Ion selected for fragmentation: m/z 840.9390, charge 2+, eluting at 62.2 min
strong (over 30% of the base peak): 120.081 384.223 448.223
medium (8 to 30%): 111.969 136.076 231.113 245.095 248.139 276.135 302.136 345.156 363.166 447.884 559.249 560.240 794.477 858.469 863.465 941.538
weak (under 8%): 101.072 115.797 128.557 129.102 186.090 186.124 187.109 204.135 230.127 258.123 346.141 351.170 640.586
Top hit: QFSVDVFPVTIPM(+15.99)GK
Match confidence: 0.90
Precursor error: +2.5 ppm
Backbone bonds with an ion: 6 of 14
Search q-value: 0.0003
Ion assignments: 101.072 = a1; 120.081 = immonium F; 129.102 = y1-H2O; 186.124 = y2-H2O; 187.109 = y2-NH3; 204.135 = y2; 245.095 = internal-PM(+15.99); 248.139 = a2; 258.123 = b2-H2O; 276.135 = b2; 302.136 = internal-SVD; 345.156 = b3-H2O; 346.141 = b3-NH3; 351.170 = y3; 363.166 = b3; 384.223 = y4-CH4SO; 448.223 = y4; 559.249 = b5-H2O; 560.240 = b5-NH3; 794.477 = y8-CH4SO; 858.469 = y8

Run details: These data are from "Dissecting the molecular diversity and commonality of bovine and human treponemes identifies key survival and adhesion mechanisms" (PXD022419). Conditions of this sample: organism: Treponema pedis; material: cell pellet. The peptides come from proteins digested with trypsin. Instrument of acquisition: Q Exactive.